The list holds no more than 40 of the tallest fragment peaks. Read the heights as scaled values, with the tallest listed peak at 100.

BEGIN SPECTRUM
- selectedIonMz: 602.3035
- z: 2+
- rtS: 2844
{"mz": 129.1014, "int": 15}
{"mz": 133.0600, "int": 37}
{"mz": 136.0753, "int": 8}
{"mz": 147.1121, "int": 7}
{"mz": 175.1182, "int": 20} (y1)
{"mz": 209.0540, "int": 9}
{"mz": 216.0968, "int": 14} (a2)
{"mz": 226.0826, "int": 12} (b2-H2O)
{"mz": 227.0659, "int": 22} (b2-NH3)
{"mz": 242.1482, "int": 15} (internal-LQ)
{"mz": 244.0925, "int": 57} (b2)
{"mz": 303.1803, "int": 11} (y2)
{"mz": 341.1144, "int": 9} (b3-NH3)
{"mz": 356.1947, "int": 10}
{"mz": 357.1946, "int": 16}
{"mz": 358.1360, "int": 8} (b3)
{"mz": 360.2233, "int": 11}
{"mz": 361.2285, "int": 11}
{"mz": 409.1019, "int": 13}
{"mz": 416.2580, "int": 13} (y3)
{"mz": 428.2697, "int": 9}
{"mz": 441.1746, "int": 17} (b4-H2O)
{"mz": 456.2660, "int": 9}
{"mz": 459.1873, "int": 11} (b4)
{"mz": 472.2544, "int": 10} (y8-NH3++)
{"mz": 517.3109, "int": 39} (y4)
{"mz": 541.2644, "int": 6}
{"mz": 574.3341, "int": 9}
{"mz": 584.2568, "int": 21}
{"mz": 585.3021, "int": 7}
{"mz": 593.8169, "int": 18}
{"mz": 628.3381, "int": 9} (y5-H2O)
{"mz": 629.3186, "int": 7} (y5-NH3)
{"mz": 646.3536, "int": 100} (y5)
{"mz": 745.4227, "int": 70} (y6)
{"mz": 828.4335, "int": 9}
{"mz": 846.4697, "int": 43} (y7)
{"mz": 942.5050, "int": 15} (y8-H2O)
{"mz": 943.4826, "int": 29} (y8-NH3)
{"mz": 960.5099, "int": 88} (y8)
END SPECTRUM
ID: DQNTVETLQR, confident, 99%
Modifications: none; Formula: C48H82N16O20; Error: +2.8 ppm; Intensity explained: 73%; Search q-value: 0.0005; Taxon: Homo sapiens; Order not fixed by the main ion series: D1-Q2

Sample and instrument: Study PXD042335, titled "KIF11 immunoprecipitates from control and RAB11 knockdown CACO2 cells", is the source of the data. Species: Homo sapiens. Experimental condition: strain: Caco2; material: cell lysate immunoprecipitate. The sample was digested using trypsin. The mass spectrometer used was Q Exactive HF, with HCD as the fragmentation method.